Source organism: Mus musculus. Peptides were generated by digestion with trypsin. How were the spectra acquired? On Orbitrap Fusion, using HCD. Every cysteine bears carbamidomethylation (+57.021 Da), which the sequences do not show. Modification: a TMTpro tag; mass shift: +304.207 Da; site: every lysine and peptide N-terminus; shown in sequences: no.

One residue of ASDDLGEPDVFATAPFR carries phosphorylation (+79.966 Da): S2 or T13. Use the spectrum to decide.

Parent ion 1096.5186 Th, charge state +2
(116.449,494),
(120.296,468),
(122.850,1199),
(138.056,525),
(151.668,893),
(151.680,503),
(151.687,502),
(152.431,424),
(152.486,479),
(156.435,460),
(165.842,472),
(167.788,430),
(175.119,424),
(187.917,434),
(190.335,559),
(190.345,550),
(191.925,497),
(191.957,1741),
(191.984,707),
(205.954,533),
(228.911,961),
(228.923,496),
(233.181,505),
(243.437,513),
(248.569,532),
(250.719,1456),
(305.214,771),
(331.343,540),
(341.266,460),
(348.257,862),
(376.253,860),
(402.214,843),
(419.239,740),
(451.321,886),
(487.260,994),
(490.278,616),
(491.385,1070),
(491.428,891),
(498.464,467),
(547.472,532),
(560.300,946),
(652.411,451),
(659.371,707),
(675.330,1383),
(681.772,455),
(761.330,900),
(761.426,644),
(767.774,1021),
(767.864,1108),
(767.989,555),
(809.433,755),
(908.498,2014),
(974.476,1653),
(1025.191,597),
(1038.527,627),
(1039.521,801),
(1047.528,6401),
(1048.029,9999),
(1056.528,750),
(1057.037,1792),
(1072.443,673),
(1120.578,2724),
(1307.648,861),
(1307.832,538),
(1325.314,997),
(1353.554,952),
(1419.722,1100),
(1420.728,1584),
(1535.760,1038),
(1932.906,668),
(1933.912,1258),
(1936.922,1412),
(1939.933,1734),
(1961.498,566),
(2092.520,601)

site: S2 | peptide: AS[Phospho]DDLGEPDVFATAPFR. Agreement with y(8) at 908.498, y(10) at 1120.578 and y(13) at 1419.722 is found for S2 but not for T13.

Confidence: 99%
Fragment ions: 175.119 -> y(1) | 305.214 -> cleaved tag | 348.257 -> a(1) | 376.253 -> b(1) | 402.214 -> y(3)-NH3 | 419.239 -> y(3) | 490.278 -> y(4) | 560.300 -> b(3)-H3PO4 | 675.330 -> b(4)-H3PO4 | 809.433 -> y(7) | 908.498 -> y(8) | 974.476 -> b(7)-H3PO4 | 1047.528 -> prec-H3PO4++ | 1048.029 -> prec-H3PO4++ M+1 | 1072.443 -> b(7) | 1120.578 -> y(10) | 1419.722 -> y(13) | 1420.728 -> y(13) M+1